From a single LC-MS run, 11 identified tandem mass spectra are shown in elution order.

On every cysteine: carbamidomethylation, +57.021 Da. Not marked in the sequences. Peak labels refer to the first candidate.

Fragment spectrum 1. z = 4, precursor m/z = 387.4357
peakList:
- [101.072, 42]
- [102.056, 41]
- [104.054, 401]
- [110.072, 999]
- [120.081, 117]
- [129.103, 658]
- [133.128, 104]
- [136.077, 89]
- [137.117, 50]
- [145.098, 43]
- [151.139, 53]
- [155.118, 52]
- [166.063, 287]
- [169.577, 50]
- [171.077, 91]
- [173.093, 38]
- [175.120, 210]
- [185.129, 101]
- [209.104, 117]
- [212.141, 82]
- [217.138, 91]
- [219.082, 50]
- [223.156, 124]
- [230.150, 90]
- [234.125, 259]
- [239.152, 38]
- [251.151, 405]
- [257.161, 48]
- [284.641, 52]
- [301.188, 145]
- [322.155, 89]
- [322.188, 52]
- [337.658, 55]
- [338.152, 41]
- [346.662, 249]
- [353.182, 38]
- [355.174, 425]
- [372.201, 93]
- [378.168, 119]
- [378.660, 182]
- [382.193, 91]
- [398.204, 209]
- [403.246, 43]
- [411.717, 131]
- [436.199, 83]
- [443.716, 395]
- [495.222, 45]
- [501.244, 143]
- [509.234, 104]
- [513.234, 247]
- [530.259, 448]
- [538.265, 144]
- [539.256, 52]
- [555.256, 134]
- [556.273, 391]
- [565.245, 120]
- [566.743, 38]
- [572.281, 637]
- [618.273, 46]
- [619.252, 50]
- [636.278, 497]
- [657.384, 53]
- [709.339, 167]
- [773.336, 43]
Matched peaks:
- y1+ +R, 175.12
- y2+ +M(ox), 322.16
- y3+ +N, 436.20
- y4+ +E, 565.25
- y5+ +A, 636.28
- y6+ +H, 773.34
- y7++ +I, 443.72
- y8++ +M, 509.23
- y9++ +D, 566.74
- y9+++, 378.17
- b2+ +KT, 230.15
- b3+ +A, 301.19
- b5+ +ND, 530.26
- b10++, 556.27
- y3-CH4SO+, 372.20
- y4-CH4SO+, 501.24
- y5-CH4SO+, 572.28
- y5-H2O+, 618.27
- y5-NH3+, 619.25
- y6-CH4SO+, 709.34
- y6-NH3++, 378.66
- y7-CH4SO++, 411.72
- b2-H2O+, 212.14
- b4-NH3+, 398.20
- b5-NH3+, 513.23
- internal-TA-CO, 145.10
- internal-TA, 173.09
- internal-HA, 209.10
- internal-IH-CO, 223.16
- internal-IH, 251.15
- internal-IHA, 322.19
- internal-MIH, 382.19
- immonium E, 102.06
- immonium M, 104.05
- immonium H, 110.07
Top candidate: KTANDMIHAENM(ox)R, 0.99

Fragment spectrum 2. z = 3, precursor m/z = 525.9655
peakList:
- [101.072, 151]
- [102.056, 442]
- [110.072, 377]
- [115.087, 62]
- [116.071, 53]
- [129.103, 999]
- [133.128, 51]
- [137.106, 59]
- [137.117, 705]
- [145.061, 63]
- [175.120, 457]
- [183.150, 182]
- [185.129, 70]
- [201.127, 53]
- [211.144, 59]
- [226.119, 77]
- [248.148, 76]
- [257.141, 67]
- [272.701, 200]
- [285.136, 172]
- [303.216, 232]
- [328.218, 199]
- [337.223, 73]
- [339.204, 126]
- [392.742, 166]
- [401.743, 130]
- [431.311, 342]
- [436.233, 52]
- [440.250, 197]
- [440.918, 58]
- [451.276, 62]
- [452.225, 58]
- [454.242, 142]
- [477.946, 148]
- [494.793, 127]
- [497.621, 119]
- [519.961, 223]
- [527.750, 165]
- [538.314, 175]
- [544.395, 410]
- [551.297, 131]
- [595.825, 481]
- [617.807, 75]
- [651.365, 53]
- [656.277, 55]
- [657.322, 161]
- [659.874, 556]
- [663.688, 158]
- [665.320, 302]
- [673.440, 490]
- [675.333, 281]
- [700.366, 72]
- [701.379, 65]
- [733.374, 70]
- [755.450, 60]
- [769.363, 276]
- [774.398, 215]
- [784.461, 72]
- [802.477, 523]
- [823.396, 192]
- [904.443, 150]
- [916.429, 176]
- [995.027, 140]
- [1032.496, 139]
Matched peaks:
- y1+ +R, 175.12
- y2+ +K, 303.22
- y3+ +K, 431.31
- y4+ +L, 544.40
- y4++, 272.70
- y5+ +E, 673.44
- y5++, 337.22
- y6+ +E, 802.48
- y6++, 401.74
- y7++ +V, 451.28
- y8++ +S, 494.79
- y9++ +S, 538.31
- y10++ +D, 595.83
- y11++ +K, 659.87
- y11+++, 440.25
- y12+++ +L, 477.95
- b2+ +SG, 145.06
- b7+, 675.33
- b8+ +V, 774.40
- b9++ +E, 452.23
- b10+ +E, 1032.50
- b13++ +LKK, 701.38
- y5-H2O++, 328.22
- y6-H2O++, 392.74
- y11-NH3++, 651.37
- b7-H2O+, 657.32
- p-H2O+++, 519.96
- immonium E, 102.06
Top candidate: SGLKDSSVEELKKR, 0.99

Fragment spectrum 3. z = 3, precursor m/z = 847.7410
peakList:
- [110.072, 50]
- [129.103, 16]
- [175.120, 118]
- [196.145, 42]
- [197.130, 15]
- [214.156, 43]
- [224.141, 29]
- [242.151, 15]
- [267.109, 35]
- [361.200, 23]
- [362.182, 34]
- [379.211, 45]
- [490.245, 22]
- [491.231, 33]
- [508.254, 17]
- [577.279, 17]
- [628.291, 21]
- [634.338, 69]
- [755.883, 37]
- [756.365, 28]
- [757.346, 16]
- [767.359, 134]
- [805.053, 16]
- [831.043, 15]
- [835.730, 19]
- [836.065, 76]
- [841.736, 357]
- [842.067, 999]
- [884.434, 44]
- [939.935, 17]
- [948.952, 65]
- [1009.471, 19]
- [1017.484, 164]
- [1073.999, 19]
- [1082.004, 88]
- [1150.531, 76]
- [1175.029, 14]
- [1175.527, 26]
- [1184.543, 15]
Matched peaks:
- y1+ +R, 175.12
- y10++, 634.34
- y12++ +NE, 755.88
- y14++ +QE, 884.43
- y15++ +E, 948.95
- y16++ +H, 1017.48
- y17++ +E, 1082.00
- y18++ +H, 1150.53
- y18+++, 767.36
- y19+++ +I, 805.05
- b2+ +QI, 242.15
- b3+ +H, 379.21
- b4+ +E, 508.25
- b2-H2O+, 224.14
- b3-H2O+, 361.20
- b3-NH3+, 362.18
- b4-H2O+, 490.25
- b4-NH3+, 491.23
- b5-NH3+, 628.29
- b19-NH3++, 1175.53
- a2+, 214.16
- p-H2O+++, 841.74
- p-NH3+++, 842.07
- internal-HE, 267.11
- immonium H, 110.07
Top candidate: QIHEHEQENELREQMSGYKR, 0.90

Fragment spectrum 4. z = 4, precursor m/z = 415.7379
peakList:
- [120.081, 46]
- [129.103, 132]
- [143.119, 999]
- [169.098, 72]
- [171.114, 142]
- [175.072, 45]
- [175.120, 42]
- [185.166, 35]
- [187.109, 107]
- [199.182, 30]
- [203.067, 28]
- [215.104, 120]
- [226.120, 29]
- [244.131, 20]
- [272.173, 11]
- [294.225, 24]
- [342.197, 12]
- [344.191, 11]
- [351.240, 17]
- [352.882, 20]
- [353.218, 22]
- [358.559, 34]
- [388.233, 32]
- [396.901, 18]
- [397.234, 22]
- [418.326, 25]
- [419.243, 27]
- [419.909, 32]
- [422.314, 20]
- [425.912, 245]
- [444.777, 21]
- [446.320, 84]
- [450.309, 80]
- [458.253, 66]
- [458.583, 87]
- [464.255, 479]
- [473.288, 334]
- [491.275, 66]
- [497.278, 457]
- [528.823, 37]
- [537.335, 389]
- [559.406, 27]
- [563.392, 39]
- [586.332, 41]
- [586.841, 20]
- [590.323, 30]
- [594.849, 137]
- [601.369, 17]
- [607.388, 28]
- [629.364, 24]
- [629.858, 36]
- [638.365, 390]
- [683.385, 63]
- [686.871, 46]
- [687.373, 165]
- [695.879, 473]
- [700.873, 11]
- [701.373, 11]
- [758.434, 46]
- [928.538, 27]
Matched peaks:
- y1+ +R, 175.12
- y2+ +P, 272.17
- y3+ +F, 419.24
- y6++ +SLR, 388.23
- y7++ +I, 444.78
- y8++ +G, 473.29
- y9++ +K, 537.34
- y9+++, 358.56
- y10++ +D, 594.85
- y10+++, 396.90
- y11++ +S, 638.37
- y11+++, 425.91
- y12++ +D, 695.88
- y12+++, 464.26
- y13+++ +V, 497.28
- b2+ +GL, 171.11
- y6-NH3+, 758.43
- y8-NH3+, 928.54
- y9-NH3++, 528.82
- y10-NH3++, 586.33
- y11-H2O++, 629.36
- y11-NH3++, 629.86
- y12-H2O++, 686.87
- y12-NH3++, 687.37
- a2+, 143.12
- internal-DS-CO, 175.07
- internal-VD-CO, 187.11
- internal-DS, 203.07
- internal-VD, 215.10
- internal-DK, 244.13
- immonium F, 120.08
- y10+++ 13C, 397.23
Top candidate: GLVDSDKGISLRFPR, 0.99

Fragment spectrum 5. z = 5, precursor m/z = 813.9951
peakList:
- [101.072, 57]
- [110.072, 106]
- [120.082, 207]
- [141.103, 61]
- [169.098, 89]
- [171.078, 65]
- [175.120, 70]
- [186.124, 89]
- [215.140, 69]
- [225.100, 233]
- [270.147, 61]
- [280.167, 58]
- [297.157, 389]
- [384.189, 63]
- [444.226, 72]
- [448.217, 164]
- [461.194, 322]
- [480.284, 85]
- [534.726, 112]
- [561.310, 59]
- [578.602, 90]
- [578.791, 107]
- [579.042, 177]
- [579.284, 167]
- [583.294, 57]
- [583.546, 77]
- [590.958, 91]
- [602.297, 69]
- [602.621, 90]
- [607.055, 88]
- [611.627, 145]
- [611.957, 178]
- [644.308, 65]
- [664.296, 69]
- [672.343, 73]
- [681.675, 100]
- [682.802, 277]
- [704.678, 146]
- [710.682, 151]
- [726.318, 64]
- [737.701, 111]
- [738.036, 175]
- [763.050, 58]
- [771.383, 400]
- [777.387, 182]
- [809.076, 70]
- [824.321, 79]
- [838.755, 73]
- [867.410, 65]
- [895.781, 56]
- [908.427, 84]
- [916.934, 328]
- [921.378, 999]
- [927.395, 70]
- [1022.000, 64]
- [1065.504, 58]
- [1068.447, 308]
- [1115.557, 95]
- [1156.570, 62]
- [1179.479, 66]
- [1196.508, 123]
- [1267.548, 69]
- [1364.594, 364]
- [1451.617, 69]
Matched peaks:
- y1+ +R, 175.12
- y4+ +GTD, 448.22
- y6+ +TD, 664.30
- y7+ +C, 824.32
- y8+ +P, 921.38
- y8++, 461.19
- y9+ +F, 1068.45
- y9++, 534.73
- y10+ +Q, 1196.51
- y11+ +A, 1267.55
- y12+ +P, 1364.59
- y12++, 682.80
- y13+ +S, 1451.62
- y13++, 726.32
- b2+ +HS, 225.10
- b15++, 867.41
- b15+++, 578.60
- b16++ +V, 916.93
- b16+++, 611.63
- b18++ +PL, 1022.00
- b18+++, 681.68
- b19++ +S, 1065.50
- b19+++, 710.68
- b21+++ +VT, 777.39
- b23+++ +LA, 838.76
- y10-NH3+, 1179.48
- b16-NH3++, 908.43
- b21-H2O++, 1156.57
- internal-PA-CO, 141.10
- internal-PA, 169.10
- internal-KG, 186.12
- internal-TL, 215.14
- internal-PAQ, 297.16
- internal-SPAQ, 384.19
- internal-PAQF, 444.23
- immonium Q, 101.07
- immonium H, 110.07
- immonium F, 120.08
- b16+++ 13C, 611.96
Top candidate: HSPNCPFVKGEHTQNVPLSVTLATSPAQFPCTDGTDR, 0.90

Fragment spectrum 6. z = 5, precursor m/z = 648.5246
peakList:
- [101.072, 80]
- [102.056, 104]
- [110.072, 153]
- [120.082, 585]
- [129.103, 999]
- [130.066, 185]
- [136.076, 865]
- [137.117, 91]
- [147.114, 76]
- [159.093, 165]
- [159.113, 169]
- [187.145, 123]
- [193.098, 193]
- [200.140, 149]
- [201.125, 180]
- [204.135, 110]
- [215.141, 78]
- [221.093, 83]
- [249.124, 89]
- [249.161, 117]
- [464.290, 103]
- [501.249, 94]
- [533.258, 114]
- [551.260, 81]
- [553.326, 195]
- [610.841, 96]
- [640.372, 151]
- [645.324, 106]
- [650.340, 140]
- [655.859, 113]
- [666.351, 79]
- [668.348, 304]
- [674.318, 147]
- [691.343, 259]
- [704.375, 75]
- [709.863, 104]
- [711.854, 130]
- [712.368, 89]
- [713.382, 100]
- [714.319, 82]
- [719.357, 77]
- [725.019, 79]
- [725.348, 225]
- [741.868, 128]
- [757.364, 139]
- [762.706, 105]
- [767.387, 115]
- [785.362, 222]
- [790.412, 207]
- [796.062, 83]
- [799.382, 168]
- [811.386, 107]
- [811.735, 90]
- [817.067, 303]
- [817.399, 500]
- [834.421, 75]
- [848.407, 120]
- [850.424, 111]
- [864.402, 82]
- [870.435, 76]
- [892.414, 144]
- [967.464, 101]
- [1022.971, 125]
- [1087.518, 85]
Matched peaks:
- y1+ +K, 147.11
- y2+ +G, 204.14
- y4+ +LF, 464.29
- y9++, 553.33
- y10++ +D, 610.84
- y11++ +D, 668.35
- y12++ +M(ox), 741.87
- y13++ +D, 799.38
- y13+++, 533.26
- y15++ +GE, 892.41
- y17++ +NF, 1022.97
- y18+++ +K, 725.02
- y19+++ +I, 762.71
- y20+++ +Y, 817.07
- b2+ +AK, 200.14
- b6+, 691.34
- b7+ +V, 790.41
- y1-H2O+, 129.10
- y13-CH4SO++, 767.39
- b6-NH3+, 674.32
- b15-NH3++, 870.44
- internal-FT, 249.12
- immonium E, 102.06
- immonium F, 120.08
- immonium Y, 136.08
- y20+++ 13C, 817.40
Top candidate: AKEFTNVYIKNFGEDM(ox)DDERLKDLFGK, 0.99

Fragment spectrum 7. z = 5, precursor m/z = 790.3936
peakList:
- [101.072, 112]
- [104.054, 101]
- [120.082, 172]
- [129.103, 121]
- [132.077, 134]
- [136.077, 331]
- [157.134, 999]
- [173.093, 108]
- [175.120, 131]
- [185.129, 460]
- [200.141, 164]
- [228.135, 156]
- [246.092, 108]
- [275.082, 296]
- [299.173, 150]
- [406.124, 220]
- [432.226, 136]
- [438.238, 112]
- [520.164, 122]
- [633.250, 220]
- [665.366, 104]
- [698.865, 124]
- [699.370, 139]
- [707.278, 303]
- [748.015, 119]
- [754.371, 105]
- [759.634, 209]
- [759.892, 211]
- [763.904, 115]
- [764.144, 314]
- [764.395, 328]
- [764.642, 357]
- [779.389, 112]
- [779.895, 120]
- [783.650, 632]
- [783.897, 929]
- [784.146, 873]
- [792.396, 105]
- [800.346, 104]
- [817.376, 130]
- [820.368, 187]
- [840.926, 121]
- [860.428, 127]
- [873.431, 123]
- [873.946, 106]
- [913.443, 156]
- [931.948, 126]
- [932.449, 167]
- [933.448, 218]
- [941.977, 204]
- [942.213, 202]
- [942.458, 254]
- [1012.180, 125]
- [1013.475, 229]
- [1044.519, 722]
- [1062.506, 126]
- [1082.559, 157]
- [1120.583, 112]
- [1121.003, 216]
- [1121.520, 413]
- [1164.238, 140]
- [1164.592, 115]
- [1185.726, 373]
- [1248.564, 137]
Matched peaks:
- y1+ +R, 175.12
- y3+ +QE, 432.23
- y5+ +CD, 707.28
- y6+ +I, 820.37
- y7+ +L, 933.45
- y8+ +E, 1062.51
- y9+ +W, 1248.56
- y14++, 931.95
- y15++ +Y, 1013.48
- y17++ +SQ, 1121.00
- y24+++, 1012.18
- y25+++ +P, 1044.52
- b2+ +AL, 185.13
- b3+ +N, 299.17
- b7+, 817.38
- b7-NH3+, 800.35
- a2+, 157.13
- internal-NCM, 406.12
- internal-PPDK, 438.24
- internal-NCMN, 520.16
- internal-PPDKVQ, 665.37
- immonium Q, 101.07
- immonium M, 104.05
- immonium Y, 136.08
- y14++ 13C, 932.45
Top candidate: ALNCMNLPPDKVQLLSQYDNEKKWELICDQER, 0.90

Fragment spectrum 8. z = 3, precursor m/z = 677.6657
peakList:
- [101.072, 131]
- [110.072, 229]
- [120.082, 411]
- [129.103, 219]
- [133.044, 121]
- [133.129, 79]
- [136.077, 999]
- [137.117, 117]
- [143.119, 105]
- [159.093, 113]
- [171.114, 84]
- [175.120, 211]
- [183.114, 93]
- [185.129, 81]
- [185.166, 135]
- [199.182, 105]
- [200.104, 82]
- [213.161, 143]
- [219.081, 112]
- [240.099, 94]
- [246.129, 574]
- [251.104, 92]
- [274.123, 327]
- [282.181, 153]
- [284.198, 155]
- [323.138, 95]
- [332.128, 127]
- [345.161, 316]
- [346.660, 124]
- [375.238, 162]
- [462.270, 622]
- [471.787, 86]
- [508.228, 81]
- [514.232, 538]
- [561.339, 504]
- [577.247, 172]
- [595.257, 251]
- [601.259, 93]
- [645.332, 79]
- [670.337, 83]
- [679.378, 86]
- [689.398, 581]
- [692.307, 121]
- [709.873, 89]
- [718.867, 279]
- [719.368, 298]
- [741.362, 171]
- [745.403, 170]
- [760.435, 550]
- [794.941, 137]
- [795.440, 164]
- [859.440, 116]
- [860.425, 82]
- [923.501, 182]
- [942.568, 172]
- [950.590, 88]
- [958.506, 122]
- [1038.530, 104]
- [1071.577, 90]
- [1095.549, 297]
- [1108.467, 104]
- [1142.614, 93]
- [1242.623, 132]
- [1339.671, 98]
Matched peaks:
- y1+ +R, 175.12
- y3+ +SL, 375.24
- y4+ +S, 462.27
- y5+ +V, 561.34
- y6+ +Q, 689.40
- y7+ +A, 760.44
- y8+ +Y, 923.50
- y9+ +D, 1038.53
- y10+ +G, 1095.55
- y11+ +F, 1242.62
- y12+ +P, 1339.67
- y12++, 670.34
- y13++ +P, 718.87
- b2+ +CI, 274.12
- b3+ +A, 345.16
- b4+ +Y, 508.23
- b5+ +S, 595.26
- b6+ +P, 692.31
- b5-H2O+, 577.25
- a1+, 133.04
- a2+, 246.13
- internal-IA, 185.13
- internal-AQ, 200.10
- internal-YS, 251.10
- internal-PPFGD, 514.23
- immonium Q, 101.07
- immonium F, 120.08
- immonium Y, 136.08
- y13++ 13C, 719.37
Top candidate: CIAYSPPFGDYAQVSSLR, 0.99

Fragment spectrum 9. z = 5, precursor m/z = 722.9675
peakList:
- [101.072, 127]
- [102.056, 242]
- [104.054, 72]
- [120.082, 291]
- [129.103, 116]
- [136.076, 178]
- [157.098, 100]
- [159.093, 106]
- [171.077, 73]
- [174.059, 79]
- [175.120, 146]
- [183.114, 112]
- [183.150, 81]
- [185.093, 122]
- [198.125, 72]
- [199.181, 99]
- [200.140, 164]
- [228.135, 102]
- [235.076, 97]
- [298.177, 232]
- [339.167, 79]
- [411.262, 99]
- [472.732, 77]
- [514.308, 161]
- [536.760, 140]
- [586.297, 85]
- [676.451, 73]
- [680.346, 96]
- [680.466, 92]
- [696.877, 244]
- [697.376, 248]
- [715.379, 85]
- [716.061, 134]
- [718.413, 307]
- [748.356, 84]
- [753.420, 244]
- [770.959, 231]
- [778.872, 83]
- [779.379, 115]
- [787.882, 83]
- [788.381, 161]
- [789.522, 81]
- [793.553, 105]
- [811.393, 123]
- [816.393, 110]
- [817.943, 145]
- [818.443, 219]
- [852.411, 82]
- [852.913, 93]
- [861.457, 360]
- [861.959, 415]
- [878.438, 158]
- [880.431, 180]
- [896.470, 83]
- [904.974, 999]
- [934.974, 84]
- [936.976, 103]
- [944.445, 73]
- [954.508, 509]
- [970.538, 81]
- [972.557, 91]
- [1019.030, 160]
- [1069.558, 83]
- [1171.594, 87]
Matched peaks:
- y1+ +R, 175.12
- y10++, 696.88
- y11++ +I, 753.42
- y12++ +E, 817.94
- y13++ +S, 861.46
- y14++ +S, 904.97
- y15++ +V, 954.51
- y16++ +E, 1019.03
- y17++ +T, 1069.56
- b2+ +SM(ox), 235.08
- b7+, 816.39
- b8++ +Q, 472.73
- b9++ +Q, 536.76
- b10+ +V, 1171.59
- b10++, 586.30
- b14++, 787.88
- b15++ +E, 852.41
- y3-NH3++, 200.14
- b2-CH4SO+, 171.08
- b14-H2O++, 778.87
- internal-QV, 228.14
- immonium Q, 101.07
- immonium E, 102.06
- immonium M, 104.05
- immonium Y, 136.08
- immonium W, 159.09
- y10++ 13C, 697.38
- b14-H2O++ 13C, 779.38
- y12++ 13C, 818.44
- b15++ 13C, 852.91
- y13++ 13C, 861.96
Top candidate: SM(ox)NKPLEQQVSTNTEVSSEIYQWVRDELKR, 0.90

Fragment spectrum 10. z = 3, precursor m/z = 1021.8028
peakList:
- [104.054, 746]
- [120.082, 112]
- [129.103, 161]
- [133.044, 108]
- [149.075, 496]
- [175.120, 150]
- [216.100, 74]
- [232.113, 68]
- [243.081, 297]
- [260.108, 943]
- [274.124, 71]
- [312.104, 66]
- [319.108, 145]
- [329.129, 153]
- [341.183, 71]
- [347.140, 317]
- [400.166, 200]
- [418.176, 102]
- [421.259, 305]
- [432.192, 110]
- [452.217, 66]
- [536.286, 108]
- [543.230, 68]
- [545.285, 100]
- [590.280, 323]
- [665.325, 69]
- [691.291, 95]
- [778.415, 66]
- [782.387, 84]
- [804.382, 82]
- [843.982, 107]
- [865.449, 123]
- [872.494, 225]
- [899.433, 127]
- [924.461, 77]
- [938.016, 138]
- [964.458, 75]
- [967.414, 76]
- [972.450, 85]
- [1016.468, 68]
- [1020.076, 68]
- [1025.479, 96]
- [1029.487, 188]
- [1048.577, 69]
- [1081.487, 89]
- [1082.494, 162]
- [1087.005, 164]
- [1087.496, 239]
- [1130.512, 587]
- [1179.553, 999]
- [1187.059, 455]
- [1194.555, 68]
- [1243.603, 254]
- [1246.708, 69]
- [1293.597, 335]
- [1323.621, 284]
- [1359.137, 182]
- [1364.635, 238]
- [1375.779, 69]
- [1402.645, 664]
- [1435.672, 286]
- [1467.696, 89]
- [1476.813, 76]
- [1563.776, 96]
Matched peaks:
- y1+ +R, 175.12
- y3+ +FV, 421.26
- y4+ +D, 536.29
- y5+ +E, 665.33
- y6+ +L, 778.42
- y7+ +S, 865.45
- y8+ +C, 1025.48
- y9+ +G, 1082.49
- y10+ +P, 1179.55
- y10++, 590.28
- y11+ +N, 1293.60
- y12+ +A, 1364.64
- y13+ +A, 1435.67
- y14+ +K, 1563.78
- y14++, 782.39
- y16++ +SF, 899.43
- y18++ +ME, 1029.49
- y19++ +D, 1087.01
- y20++ +S, 1130.51
- y21++ +L, 1187.06
- y22++ +L, 1243.60
- y23++ +C, 1323.62
- y24++ +A, 1359.14
- y25++ +S, 1402.65
- b2+ +MQ, 260.11
- b3+ +S, 347.14
- b4+ +A, 418.18
- b6+ +CL, 691.29
- b7+ +L, 804.38
- b2-NH3+, 243.08
- b3-H2O+, 329.13
- b4-H2O+, 400.17
- a2+, 232.11
- internal-QS, 216.10
- internal-CL, 274.12
- internal-SAC, 319.11
- internal-SACL, 432.19
- immonium M, 104.05
- immonium F, 120.08
- immonium C(cam), 133.04
Top candidate: MQSACLLSDMESFKAANPGCSLEDFVR, 0.99

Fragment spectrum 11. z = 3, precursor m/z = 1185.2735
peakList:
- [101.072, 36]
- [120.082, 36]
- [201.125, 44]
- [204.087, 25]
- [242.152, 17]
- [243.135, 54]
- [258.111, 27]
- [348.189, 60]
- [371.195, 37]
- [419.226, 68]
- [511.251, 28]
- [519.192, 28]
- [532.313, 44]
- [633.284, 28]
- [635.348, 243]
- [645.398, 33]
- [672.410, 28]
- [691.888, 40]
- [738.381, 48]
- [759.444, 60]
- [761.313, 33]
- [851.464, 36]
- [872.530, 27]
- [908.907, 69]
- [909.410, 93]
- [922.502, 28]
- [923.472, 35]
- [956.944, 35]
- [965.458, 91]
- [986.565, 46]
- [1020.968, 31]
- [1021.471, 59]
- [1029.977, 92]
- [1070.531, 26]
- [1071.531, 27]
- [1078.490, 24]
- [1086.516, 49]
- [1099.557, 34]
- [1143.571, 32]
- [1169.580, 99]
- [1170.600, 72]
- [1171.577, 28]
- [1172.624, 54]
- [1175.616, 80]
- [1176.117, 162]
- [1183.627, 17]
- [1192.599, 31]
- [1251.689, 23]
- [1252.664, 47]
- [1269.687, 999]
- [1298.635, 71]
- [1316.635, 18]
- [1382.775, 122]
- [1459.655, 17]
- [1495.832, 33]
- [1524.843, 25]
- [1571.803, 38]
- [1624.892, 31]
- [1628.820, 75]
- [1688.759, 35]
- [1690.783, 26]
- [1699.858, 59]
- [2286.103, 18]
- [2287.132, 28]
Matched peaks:
- y4+, 348.19
- y5+ +A, 419.23
- y6+ +L, 532.31
- y7+ +L, 645.40
- y8+ +N, 759.44
- y9+ +I, 872.53
- y10+ +N, 986.57
- y12+ +GE, 1172.62
- y13+ +P, 1269.69
- y13++, 635.35
- y14+ +L, 1382.78
- y14++, 691.89
- y15+ +L, 1495.83
- y16+ +E, 1624.89
- b2+ +SL, 201.13
- b10+, 1070.53
- b11+ +V, 1169.58
- b12+ +E, 1298.64
- b15+ +CTE, 1688.76
- b16++ +Q, 908.91
- b17++ +L, 965.46
- b18++ +E, 1029.98
- b19++ +L, 1086.52
- y13-H2O+, 1251.69
- y13-NH3+, 1252.66
- b6-H2O+, 633.28
- b17-NH3++, 956.94
- b18-H2O++, 1020.97
- b18-NH3++, 1021.47
- internal-QL, 242.15
- internal-LE, 243.14
- internal-EQ, 258.11
- internal-EQL, 371.20
- internal-PGENI, 511.25
- internal-CTEQ, 519.19
- immonium Q, 101.07
- immonium F, 120.08
- b16++ 13C, 909.41
- b10+ 13C, 1071.53
Top candidate: SLSSFESGKFVECTEQLELLPGENINLLAGGSK, 0.99
Probably co-isolated: FGLALAVAGGVVNSALYNVDAGHR, 2+, precursor 1186.14. Ions: b7+ 672.41, y12+ 1316.64, y15+ 1571.80, y16+ 1628.82, y17+ 1699.86

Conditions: The sample was prepared from Homo sapiens. Conditions of this sample: extract: whole proteome; method: triplex SILAC (light/medium/heavy), basic reversed-phase fractionation, Q Exactive; silac mix: light DMSO, medium lenalidomide 1 uM, heavy lenalidomide 10 uM; fraction: 15. Enzyme: trypsin. The fragmentation method was HCD.